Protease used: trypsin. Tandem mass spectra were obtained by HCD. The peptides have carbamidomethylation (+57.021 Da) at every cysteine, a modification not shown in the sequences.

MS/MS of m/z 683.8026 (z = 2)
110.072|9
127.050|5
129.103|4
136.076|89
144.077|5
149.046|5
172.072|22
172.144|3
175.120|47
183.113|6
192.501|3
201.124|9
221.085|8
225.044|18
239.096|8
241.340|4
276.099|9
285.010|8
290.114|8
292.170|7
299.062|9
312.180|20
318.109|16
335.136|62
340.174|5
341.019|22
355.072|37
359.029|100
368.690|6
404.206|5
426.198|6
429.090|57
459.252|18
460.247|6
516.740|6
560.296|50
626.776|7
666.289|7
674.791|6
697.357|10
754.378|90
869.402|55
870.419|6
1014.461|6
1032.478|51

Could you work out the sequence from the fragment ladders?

Precursor at m/z 683.8026 and 2+, hence neutral mass 1365.591 Da.

We read the y series from the C-terminus, starting from water plus a proton (19.018):
y1 175.120: +156.102 = R
y2 312.180: +137.060 = H
y3 459.252: +147.072 = F
y4 560.296: +101.044 = T
y5 697.357: +137.061 = H
y6 754.378: +57.021 = G
y7 869.402: +115.024 = possibly D
y8 1032.478: +163.076 = Y
Last y ion to MH+: 334.12 = residues not identified by this step

Here is the b series, read from the N-terminus and starting from a proton (1.007):
b2 172.072: +171.065 = a mass that would fit G + N
b3 335.136: +163.064 = Y

These steps get as far as <gap 171.065>YY<gap 115.024>GHTFHR, leaving the gaps open.

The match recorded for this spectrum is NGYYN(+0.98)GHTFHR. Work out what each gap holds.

171.065 Da is NG, whose residues add up to 171.064.
115.024 Da is N(+0.98), whose residues add up to 115.027.
Its calculated mass is 1365.585 Da, and the precursor gives 1365.591.

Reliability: 99%
Labelled peaks: {"imm(H)": 110.072, "imm(Y)": 136.076, "a2": 144.077, "b2": 172.072, "y1": 175.120, "y2": 312.180, "b3-NH3": 318.109, "b3": 335.136, "y5-H2O²⁺": 340.174, "y6-H2O²⁺": 368.690, "y7-H2O²⁺": 426.198, "y3": 459.252, "y8²⁺": 516.740, "y4": 560.296, "y10²⁺": 626.776, "p-H2O²⁺": 674.791, "y5": 697.357, "y6": 754.378, "y7": 869.402, "y8-H2O": 1014.461, "y8": 1032.478}